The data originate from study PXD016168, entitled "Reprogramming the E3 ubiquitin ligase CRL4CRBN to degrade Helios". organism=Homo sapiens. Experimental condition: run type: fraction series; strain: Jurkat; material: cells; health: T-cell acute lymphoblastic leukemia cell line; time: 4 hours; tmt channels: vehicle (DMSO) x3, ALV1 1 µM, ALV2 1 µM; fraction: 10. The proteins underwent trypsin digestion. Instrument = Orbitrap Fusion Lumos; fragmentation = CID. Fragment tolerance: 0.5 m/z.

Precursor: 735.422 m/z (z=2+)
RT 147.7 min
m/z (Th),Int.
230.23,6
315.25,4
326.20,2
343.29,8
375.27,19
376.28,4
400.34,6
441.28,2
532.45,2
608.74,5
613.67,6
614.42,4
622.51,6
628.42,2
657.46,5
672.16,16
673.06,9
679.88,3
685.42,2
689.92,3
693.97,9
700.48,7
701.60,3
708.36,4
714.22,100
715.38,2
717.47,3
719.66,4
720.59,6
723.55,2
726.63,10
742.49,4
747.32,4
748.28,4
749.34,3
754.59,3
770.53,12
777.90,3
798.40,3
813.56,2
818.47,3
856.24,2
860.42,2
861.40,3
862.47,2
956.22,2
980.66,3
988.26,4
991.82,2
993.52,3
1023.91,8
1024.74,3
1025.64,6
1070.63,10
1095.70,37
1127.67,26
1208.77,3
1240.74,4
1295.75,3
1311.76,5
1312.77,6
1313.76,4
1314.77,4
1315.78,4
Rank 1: (+229.16)-LGPC(+57.02)LPLDLSR
Est. probability: 99%
Monoisotopic mass: 1468.8275 Da; Matched intensity: 37%; Backbone bonds with an ion: 8 of 10; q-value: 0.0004; Precursor neutral mass: 1468.829 Da
Assignments: a1 (315.25), b1 (343.29), y3 (375.27), y3 M+1 (376.28), b2 (400.34), b4 (657.46), y6 (700.48), y6 M+1 (701.60), parent-H2O++ (726.63), a5 (742.49), b5 (770.53), y7 (813.56), b7 (980.66), y9 (1070.63), b8 (1095.70), y10 (1127.67), b9 (1208.77), b10 (1295.75)